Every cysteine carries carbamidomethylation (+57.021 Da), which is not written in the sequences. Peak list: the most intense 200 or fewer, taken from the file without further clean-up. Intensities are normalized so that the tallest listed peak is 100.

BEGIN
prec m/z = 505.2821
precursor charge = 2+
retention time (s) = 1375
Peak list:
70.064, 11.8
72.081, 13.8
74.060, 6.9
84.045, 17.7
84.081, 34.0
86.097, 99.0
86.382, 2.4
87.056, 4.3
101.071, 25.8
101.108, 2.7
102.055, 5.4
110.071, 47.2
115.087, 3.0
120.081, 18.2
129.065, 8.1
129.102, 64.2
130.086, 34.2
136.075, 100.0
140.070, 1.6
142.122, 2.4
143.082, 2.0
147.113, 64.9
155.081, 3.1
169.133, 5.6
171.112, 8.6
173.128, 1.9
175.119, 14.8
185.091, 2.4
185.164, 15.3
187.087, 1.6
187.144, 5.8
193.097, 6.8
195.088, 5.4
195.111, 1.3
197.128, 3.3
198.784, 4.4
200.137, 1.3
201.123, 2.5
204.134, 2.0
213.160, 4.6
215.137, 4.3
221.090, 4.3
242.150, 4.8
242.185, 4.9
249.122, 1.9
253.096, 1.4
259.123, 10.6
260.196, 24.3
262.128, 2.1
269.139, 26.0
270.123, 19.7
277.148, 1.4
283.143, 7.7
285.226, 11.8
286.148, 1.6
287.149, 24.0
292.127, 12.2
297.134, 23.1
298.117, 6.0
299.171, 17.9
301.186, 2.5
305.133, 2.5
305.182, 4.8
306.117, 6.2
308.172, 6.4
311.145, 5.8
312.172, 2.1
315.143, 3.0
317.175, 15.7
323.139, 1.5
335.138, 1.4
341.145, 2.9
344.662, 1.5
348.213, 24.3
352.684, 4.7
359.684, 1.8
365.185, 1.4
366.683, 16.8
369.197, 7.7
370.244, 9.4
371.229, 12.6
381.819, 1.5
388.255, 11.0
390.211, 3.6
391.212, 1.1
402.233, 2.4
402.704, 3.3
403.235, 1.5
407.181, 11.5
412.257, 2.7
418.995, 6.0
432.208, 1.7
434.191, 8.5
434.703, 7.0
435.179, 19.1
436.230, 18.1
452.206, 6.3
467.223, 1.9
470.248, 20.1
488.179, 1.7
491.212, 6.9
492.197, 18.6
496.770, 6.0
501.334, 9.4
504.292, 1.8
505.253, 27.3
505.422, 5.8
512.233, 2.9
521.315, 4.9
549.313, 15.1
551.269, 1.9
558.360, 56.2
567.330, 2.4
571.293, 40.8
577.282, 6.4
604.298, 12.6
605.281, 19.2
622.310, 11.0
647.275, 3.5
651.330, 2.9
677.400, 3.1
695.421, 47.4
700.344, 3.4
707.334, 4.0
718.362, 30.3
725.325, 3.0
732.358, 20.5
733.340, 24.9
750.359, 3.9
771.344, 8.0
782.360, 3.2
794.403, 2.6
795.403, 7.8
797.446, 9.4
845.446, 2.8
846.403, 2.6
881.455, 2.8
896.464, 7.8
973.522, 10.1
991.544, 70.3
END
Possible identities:
* QWHGIQIK: near certain, 99%
PTMs: none; Elemental formula: C47H72N14O11; Calculated mass: 1008.5505 Da; Intensity explained: 53%; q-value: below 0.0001; Source protein: Bola-like protein (SMACR_12850, A0A8S8ZVF1); Protein's organism: Sordaria macrospora; Observed mass: 1008.550 Da
Marked peaks:
m/z 84.045: immonium Q-NH3
m/z 84.081: immonium K-NH3
m/z 86.097: immonium L/I
m/z 101.071: a1+
m/z 101.108: immonium K
m/z 110.071: immonium H
m/z 129.102: y1-H2O+
m/z 130.086: y1-NH3+
m/z 147.113: y1+
m/z 171.112: internal GI
m/z 195.088: internal HG
m/z 242.150: internal IQ
m/z 242.185: y2-H2O+
m/z 260.196: y2+
m/z 287.149: a2+
m/z 297.134: b2-H2O+
m/z 298.117: b2-NH3+
m/z 299.171: internal GIQ
m/z 308.172: internal HGI
m/z 315.143: b2+
m/z 348.213: y6++
m/z 366.683: b6-H2O++
m/z 370.244: y3-H2O+
m/z 371.229: y3-NH3+
m/z 388.255: y3+
m/z 412.257: internal GIQI
m/z 434.191: b3-H2O+
m/z 435.179: b3-NH3+
m/z 436.230: internal HGIQ
m/z 452.206: b3+
m/z 491.212: b4-H2O+
m/z 492.197: b4-NH3+
m/z 496.770: precursor-NH3++
m/z 501.334: y4+
m/z 558.360: y5+
m/z 604.298: b5-H2O+
m/z 605.281: b5-NH3+
m/z 622.310: b5+
m/z 695.421: y6+
m/z 732.358: b6-H2O+
m/z 733.340: b6-NH3+
m/z 750.359: b6+
m/z 845.446: b7-H2O+

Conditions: Species: Sordaria macrospora. Experimental condition: strain: R19027 (wild type); genotype: wild type; genome: PRJNA391581; material: mycelium; time: 7 days; medium: BMM liquid medium; method: trypsin digestion, pH 8. Protease for the digest: trypsin.